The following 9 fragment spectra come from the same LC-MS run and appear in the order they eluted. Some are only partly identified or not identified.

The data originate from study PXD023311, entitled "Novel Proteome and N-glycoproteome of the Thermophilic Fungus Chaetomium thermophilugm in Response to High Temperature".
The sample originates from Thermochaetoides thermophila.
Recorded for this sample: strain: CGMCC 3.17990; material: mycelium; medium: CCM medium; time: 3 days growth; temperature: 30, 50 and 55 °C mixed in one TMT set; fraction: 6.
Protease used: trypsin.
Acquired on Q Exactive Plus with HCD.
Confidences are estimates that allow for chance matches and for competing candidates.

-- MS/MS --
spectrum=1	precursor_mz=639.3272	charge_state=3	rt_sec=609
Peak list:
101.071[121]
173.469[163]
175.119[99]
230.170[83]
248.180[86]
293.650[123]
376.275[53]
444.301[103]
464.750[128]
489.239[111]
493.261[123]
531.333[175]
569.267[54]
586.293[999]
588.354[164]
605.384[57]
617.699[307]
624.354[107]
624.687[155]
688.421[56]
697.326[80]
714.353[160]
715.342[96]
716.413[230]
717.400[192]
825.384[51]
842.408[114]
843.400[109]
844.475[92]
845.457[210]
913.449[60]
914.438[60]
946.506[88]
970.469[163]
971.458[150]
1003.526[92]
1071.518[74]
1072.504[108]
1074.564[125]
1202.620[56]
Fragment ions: 175.119 = y1 +R | 489.239 = y5 | 586.293 = y6 +P | 293.650 = y6 2+ | 714.353 = y7 +Q | 842.408 = y8 +Q | 913.449 = y9 +A | 970.469 = y10 +G | 1071.518 = y11 +T | 444.301 = b2 +[+229.1629]-TL | 531.333 = b3 +S | 588.354 = b4 +G | 716.413 = b5 +Q | 845.457 = b6 +Q[+0.9840] | 946.506 = b7 +T | 1003.526 = b8 +G | 1074.564 = b9 +A | 1202.620 = b10 +Q | 569.267 = y6-NH3 | 697.326 = y7-NH3 | 825.384 = y8-NH3 | 688.421 = a5 | 101.071 = imm. Q | 230.170 = whole tag
Proposed sequence: [+229.1629]-TLSGQQ[+0.9840]TGAQQPGGAER
Match probability: 60%
Lower-ranked matches: [+229.1629]-TLSGQ[+0.9840]QTGAQQPGGAER (prob. 40%)
Positional isomers that this scan does not fully resolve.
Species: Chaetomium thermophilum

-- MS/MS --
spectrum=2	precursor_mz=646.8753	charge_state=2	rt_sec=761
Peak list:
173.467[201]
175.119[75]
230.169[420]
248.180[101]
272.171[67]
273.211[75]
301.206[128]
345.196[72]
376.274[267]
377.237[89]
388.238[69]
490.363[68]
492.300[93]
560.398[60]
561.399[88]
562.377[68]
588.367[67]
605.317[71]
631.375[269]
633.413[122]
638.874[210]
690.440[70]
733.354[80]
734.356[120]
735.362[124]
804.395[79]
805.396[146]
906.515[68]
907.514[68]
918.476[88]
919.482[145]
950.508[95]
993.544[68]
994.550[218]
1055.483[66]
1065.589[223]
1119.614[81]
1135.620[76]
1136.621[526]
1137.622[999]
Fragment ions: 376.274 = y1 +K[+229.1629] | 560.398 = y3 +AL | 301.206 = b1 +[+229.1629]-A | 388.238 = b2 +S | 733.354 = b5 +SEE | 804.395 = b6 +A | 273.211 = a1 | 230.169 = whole tag
Proposed sequence: [+229.1629]-ASSEEALK[+229.1629]
Match probability: 60%
Lower-ranked matches: none

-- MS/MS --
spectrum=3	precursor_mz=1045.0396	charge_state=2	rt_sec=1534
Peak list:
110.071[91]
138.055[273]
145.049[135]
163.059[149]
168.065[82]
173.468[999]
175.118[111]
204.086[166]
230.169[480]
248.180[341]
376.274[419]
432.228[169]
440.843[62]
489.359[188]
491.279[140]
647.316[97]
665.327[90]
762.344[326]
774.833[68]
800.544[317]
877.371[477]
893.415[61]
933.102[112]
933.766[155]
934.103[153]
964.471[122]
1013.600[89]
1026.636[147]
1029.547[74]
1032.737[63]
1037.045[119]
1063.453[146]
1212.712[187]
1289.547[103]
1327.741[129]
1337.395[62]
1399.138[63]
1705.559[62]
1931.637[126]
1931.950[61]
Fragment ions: 376.274 = y1 +K[+229.1629] | 489.359 = y2 +I | 800.544 = y5 +PTI | 1026.636 = y7 +PE | 1212.712 = y8 +W | 1327.741 = y9 +D | 432.228 = b2 +[+229.1629]-SD | 647.316 = b4 +SQ | 762.344 = b5 +N[+0.9840] | 877.371 = b6 +D | 1063.453 = b7 +W | 1289.547 = b9 +PE | 230.169 = whole tag
Proposed sequence: [+229.1629]-SDSQN[+0.9840]DWPEPTIIK[+229.1629]
Match probability: 99%
Lower-ranked matches: none
Intensity explained: 44% | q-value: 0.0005 | Species: Chaetomium thermophilum

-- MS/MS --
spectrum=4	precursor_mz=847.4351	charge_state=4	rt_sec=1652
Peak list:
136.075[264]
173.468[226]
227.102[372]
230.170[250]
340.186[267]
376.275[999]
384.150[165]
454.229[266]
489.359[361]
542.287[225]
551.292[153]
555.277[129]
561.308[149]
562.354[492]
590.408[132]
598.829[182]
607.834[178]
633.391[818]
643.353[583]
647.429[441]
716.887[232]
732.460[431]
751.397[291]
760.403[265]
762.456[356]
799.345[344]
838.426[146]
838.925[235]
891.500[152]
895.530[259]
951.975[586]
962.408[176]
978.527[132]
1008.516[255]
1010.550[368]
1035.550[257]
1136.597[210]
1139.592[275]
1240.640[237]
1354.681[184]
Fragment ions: 376.275 = y1 +K[+229.1629] | 489.359 = y2 +I | 590.408 = y3 +T | 647.429 = y4 +G | 762.456 = y5 +D | 891.500 = y6 +E | 978.527 = y7 +S | 1035.550 = y8 +G | 1136.597 = y9 +T | 561.308 = b3 +[+229.1629]-GHH | 551.292 = b8 2+ | 607.834 = b9 2+ +I | 643.353 = b10 2+ +A | 716.887 = b11 2+ +F | 760.403 = b12 2+ +S | 951.975 = b16 2+ | 1008.516 = b17 2+ +L | 542.287 = b8-H2O 2+ | 598.829 = b9-H2O 2+ | 751.397 = b12-H2O 2+ | 384.150 = int. PDGN | 136.075 = imm. Y | 230.170 = whole tag
Proposed sequence: [+229.1629]-GHHGPIWSIAFSPDGNLYATGSEDGTIK[+229.1629] via the M+1 peak
Match probability: 99%
Lower-ranked matches: none
Intensity explained: 57% | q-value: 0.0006 | Species: Chaetomium thermophilum

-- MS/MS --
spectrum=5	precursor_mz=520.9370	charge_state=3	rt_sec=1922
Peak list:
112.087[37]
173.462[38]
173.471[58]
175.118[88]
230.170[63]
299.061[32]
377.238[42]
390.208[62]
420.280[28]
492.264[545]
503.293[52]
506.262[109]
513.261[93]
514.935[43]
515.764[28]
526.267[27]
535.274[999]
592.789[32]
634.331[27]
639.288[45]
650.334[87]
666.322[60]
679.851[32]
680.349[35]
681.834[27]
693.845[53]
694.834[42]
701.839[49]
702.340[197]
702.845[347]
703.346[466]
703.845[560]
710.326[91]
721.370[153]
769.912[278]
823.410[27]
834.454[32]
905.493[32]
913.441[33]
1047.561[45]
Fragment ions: none
Proposed sequence: no peptide assigned

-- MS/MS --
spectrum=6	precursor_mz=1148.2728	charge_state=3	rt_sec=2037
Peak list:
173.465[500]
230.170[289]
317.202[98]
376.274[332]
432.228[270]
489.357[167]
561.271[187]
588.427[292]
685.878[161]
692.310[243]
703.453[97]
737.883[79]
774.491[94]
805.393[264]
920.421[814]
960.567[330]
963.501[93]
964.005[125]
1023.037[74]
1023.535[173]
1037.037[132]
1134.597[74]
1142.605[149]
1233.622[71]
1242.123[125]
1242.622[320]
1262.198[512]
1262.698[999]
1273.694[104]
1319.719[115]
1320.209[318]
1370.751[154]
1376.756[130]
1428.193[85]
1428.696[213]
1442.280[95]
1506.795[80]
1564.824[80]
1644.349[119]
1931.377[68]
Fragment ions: 376.274 = y1 +K[+229.1629] | 489.357 = y2 +L | 588.427 = y3 +V | 703.453 = y4 +D | 774.491 = y5 +A | 960.567 = y6 +W | 1273.694 = y9 +PTD | 1370.751 = y10 +P | 685.878 = y10 2+ | 1262.198 = y21 2+ | 1319.719 = y22 2+ +N[+0.9840] | 317.202 = b1 +[+229.1629]-S | 432.228 = b2 +D | 561.271 = b3 +E | 692.310 = b4 +M | 805.393 = b5 +I | 920.421 = b6 +N[+0.9840] | 963.501 = b16 2+ | 1037.037 = b17 2+ +F | 1242.123 = b21 2+ | 1428.193 = b24 2+ +WAD | 1142.605 = precursor-NH3 3+ | 230.170 = whole tag | 964.005 = b16 2+ isotope | 1242.622 = b21 2+ isotope | 1262.698 = y21 2+ isotope | 1428.696 = b24 2+ isotope
Proposed sequence: [+229.1629]-SDEMIN[+0.9840]GIINRPALGNFPPTDWADVLK[+229.1629]
Match probability: 99%
Lower-ranked matches: none
Intensity explained: 78% | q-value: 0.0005 | Species: Chaetomium thermophilum

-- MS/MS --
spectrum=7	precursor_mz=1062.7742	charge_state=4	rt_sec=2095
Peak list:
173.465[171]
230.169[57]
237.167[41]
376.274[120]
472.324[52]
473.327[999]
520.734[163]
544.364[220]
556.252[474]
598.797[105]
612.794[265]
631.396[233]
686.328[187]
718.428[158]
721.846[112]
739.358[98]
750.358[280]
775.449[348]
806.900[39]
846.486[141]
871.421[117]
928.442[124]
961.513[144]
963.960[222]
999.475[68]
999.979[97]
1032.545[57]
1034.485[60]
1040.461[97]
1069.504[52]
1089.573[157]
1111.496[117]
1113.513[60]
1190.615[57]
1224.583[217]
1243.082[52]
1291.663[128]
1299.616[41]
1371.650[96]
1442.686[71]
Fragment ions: 376.274 = y1 +K[+229.1629] | 473.327 = y2 +P | 237.167 = y2 2+ | 544.364 = y3 +A | 631.396 = y4 +S | 718.428 = y5 +S | 775.449 = y6 +G | 846.486 = y7 +A | 961.513 = y8 +D | 1032.545 = y9 +A | 1089.573 = y10 +G | 1190.615 = y11 +T | 1291.663 = y12 +T | 739.358 = b4 | 1040.461 = b6 +WD | 520.734 = b6 2+ | 1111.496 = b7 +A | 556.252 = b7 2+ | 1224.583 = b8 +I | 612.794 = b8 2+ | 1371.650 = b9 +F | 686.328 = b9 2+ | 1442.686 = b10 +A | 721.846 = b10 2+ | 750.358 = b11 2+ +G | 806.900 = b12 2+ +L | 871.421 = b13 2+ +E | 928.442 = b14 2+ +N | 963.960 = b15 2+ +A | 999.475 = b16 2+ +A | 1243.082 = b21 2+ | 1299.616 = b22 2+ +L | 1034.485 = b17-NH3 2+ | 1069.504 = b18-H2O 2+ | 1113.513 = b19-NH3 2+ | 230.169 = whole tag | 999.979 = b16 2+ isotope
Proposed sequence: [+229.1629]-EQHDWDAIFAGLENAASASQNLASTVTTGADAGSSAPK[+229.1629] via the M+1 peak
Match probability: 98%
Lower-ranked matches: none
Intensity explained: 95% | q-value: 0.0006 | Species: Chaetomium thermophilum

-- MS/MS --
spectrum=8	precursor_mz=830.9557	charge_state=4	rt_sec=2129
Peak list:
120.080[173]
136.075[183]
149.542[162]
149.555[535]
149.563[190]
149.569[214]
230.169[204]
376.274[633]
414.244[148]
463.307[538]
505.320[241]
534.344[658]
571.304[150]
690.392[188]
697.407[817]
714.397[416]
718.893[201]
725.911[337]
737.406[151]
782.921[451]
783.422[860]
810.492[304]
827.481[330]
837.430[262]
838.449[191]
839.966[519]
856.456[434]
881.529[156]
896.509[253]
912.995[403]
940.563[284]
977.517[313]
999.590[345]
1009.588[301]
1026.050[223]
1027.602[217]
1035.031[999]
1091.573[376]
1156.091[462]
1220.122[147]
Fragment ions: 376.274 = y1 +K[+229.1629] | 505.320 = y2 +E | 690.392 = y8 2+ | 725.911 = y9 2+ +A | 783.422 = y10 2+ +D | 839.966 = y11 2+ +I | 896.509 = y12 2+ +L | 714.397 = b5 | 827.481 = b6 +I | 940.563 = b7 +L | 1027.602 = b8 +S | 1009.588 = b8-H2O | 230.169 = whole tag
Proposed sequence: [+229.1629]-LGEANILSLEEELIDATTEEGK[+229.1629]EK[+229.1629] via the M+2 peak
Match probability: 90%
Lower-ranked matches: none
Intensity explained: 34% | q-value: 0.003 | Species: Chaetomium thermophilum

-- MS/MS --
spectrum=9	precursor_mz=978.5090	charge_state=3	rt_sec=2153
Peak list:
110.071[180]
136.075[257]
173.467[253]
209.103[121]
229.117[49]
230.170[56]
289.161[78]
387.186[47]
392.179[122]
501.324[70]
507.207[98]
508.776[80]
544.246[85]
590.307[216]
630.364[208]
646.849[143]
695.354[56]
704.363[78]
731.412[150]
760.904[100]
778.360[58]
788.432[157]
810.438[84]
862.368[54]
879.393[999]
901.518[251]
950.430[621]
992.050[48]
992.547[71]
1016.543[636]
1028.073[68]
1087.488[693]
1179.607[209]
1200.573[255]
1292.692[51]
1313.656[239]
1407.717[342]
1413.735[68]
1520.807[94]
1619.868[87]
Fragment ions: 289.161 = y2 +NR | 879.393 = y8 | 950.430 = y9 +A | 1087.488 = y10 +H | 544.246 = y10 2+ | 1200.573 = y11 +I | 1313.656 = y12 +L | 501.324 = b3 +[+229.1629]-SLA | 630.364 = b4 +E | 731.412 = b5 +T | 788.432 = b6 +G | 901.518 = b7 +L | 1016.543 = b8 +D | 1179.607 = b9 +Y | 1292.692 = b10 +L | 1407.717 = b11 +D | 1520.807 = b12 +L | 1619.868 = b13 +V | 992.050 = b16 2+ +LIH | 862.368 = y8-NH3 | 209.103 = int. HA | 229.117 = int. LD | 387.186 = int. TGLD | 392.179 = int. LDY | 507.207 = int. DYLD | 110.071 = imm. H | 136.075 = imm. Y | 230.170 = whole tag | 992.547 = b16 2+ isotope
Proposed sequence: [+229.1629]-SLAETGLDYLDLVLIHAPYGGSENR via the M+1 peak
Match probability: 99%
Lower-ranked matches: none
Intensity explained: 84% | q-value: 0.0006 | Species: Chaetomium thermophilum